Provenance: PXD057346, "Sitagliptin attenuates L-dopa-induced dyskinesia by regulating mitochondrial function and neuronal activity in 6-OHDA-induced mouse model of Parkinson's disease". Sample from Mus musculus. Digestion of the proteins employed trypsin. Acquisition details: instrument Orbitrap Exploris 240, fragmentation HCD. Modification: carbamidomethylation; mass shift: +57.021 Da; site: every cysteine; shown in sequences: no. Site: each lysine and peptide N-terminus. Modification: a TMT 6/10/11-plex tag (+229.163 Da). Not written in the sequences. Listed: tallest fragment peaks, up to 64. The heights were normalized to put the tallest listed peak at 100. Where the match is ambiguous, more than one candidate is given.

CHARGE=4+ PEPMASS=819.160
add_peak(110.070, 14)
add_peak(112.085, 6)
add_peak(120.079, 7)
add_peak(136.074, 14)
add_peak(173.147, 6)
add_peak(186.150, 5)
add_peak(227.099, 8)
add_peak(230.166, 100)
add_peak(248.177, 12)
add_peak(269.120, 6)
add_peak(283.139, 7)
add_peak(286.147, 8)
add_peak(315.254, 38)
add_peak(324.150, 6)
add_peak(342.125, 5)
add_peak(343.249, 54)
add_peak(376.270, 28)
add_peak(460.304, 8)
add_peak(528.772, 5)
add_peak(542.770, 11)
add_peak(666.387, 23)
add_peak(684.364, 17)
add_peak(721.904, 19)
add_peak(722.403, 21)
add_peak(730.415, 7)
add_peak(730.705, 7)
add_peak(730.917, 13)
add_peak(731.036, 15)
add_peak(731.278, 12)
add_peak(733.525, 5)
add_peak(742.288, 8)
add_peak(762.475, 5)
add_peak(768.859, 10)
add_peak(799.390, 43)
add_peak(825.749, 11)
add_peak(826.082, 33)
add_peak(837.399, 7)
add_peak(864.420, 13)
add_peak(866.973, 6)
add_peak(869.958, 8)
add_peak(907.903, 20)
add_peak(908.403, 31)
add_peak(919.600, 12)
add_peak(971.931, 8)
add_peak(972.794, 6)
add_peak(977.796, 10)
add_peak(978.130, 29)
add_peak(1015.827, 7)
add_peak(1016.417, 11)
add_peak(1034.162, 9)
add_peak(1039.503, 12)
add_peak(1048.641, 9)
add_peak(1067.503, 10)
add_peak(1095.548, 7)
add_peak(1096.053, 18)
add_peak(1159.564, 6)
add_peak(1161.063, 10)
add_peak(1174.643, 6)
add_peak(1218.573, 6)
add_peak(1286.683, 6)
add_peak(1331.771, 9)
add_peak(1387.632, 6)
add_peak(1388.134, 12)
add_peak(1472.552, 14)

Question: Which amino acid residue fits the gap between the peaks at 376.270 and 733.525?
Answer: Gap of 357.255 observed, consistent with residue mass 357.258 for lysine (K) with a TMT 6/10/11-plex tag.

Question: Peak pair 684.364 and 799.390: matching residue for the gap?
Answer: The residue matching the gap of 115.026 is aspartate (D), residue mass 115.027.

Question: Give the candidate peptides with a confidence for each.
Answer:
- LPEDDERPPEEYDQPWEWKK (99%)

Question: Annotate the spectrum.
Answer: 112.085: imm(R-NH3) | 136.074: imm(Y) | 227.099: internal PE | 230.166: intact tag | 286.147: internal ER | 315.254: a1+ | 324.150: internal PPE | 342.125: internal PED | 343.249: b1+ | 376.270: y1+ | 460.304: y3++ | 542.770: b7++ | 666.387: y6++ | 684.364: b4+ | 721.904: y7-NH3++ | 722.403: y7-NH3++ 13C | 730.415: y7++ | 730.705: y13+++ | 730.917: y7++ 13C | 731.036: y13+++ 13C | 731.278: internal PPEEYD | 733.525: y2+ | 742.288: internal PEDDER | 768.859: b11++ | 799.390: b5+ | 825.749: y15+++ | 907.903: b13++ | 908.403: b13++ 13C | 919.600: y3+ | 971.931: b14++ | 977.796: y19+++ | 978.130: y19+++ 13C | 1048.641: y4+ | 1067.503: b7-NH3+ | 1095.548: y13++ | 1096.053: y13++ 13C | 1331.771: y6+

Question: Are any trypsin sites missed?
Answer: missed=1; after K19.

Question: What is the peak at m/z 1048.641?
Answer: The annotation at m/z 1048.641 is y4+, which stands for the last 4 residues (EWKK), charge 1+.

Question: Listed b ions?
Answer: b1, b4, b5, b7, b11, b13 and b14.